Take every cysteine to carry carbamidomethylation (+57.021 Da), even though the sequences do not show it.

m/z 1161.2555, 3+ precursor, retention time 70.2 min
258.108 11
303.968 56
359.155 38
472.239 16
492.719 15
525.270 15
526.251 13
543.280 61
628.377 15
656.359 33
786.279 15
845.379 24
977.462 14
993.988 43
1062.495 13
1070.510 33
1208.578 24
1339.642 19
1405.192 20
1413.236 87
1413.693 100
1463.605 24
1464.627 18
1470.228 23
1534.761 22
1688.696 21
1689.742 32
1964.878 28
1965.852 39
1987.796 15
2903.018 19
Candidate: AITQELPSLLGSIGLGKNPGAPN[+0.9840]CDKTGCGETPK, about even
Assigned peaks:
977.462,y(9)+
1464.627,y(13)+
1689.742,y(16)+
845.379,y(16)++
1208.578,y(24)++
1413.693,y(28)++
1470.228,y(29)++
1534.761,y(30)++
543.280,b(5)+
656.359,b(6)+
1405.192,y(28)-NH3++
525.270,b(5)-H2O+
526.251,b(5)-NH3+
258.108,int(QE)
359.155,int(TQE)
472.239,int(ITQE)

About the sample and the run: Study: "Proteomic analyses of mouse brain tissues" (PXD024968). Source species: Mus musculus. Peptides were produced with trypsin as the protease. Spectra were recorded on Q Exactive HF using HCD fragmentation.